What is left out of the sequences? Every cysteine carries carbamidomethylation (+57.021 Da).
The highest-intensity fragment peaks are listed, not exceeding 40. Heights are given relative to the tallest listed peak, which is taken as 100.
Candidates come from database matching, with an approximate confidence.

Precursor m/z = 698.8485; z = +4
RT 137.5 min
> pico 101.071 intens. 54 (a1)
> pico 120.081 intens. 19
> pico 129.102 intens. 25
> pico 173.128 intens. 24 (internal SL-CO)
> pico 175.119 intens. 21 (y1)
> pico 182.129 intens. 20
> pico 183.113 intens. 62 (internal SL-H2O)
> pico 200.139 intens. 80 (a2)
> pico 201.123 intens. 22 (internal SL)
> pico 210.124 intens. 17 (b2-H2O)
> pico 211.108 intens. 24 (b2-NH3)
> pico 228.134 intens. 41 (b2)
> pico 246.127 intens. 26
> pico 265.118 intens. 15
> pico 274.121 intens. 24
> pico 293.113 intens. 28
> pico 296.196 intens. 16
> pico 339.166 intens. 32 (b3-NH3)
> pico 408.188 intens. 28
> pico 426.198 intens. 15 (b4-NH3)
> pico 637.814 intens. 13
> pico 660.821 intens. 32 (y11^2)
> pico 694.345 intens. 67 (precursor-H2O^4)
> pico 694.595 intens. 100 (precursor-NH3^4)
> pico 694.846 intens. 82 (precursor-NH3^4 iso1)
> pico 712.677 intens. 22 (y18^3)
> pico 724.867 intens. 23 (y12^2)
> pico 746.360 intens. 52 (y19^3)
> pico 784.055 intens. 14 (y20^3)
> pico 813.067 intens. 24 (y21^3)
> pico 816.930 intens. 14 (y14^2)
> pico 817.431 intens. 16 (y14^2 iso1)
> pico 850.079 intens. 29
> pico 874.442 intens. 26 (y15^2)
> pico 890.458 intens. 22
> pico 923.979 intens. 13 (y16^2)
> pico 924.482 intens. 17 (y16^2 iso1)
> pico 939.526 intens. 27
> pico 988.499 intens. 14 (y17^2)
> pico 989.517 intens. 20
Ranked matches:
  QVQSLTCEVDALKGTNESLERQMR (confident, 99%)
Formula: C113H194N36O42S2
Theoretical neutral mass: 2791.3593 Da
Precursor mass error: +2.0 ppm
Matched intensity: 74%
Backbone bonds with an ion: 12 of 23
Protein's organism: Homo sapiens
Measured neutral mass: 2791.365 Da
Order not fixed by the main ion series: Q1-V2, A11-L12, G14-M23

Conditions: The specimen is from Homo sapiens. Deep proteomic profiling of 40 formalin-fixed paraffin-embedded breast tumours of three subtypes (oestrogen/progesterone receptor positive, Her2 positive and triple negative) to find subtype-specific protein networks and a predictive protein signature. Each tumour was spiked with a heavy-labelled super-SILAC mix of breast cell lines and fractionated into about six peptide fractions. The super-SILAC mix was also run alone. Sample conditions: material: breast tumour tissue (FFPE) spiked with super-SILAC mix. The digestion used trypsin. Tandem mass spectra were obtained by HCD.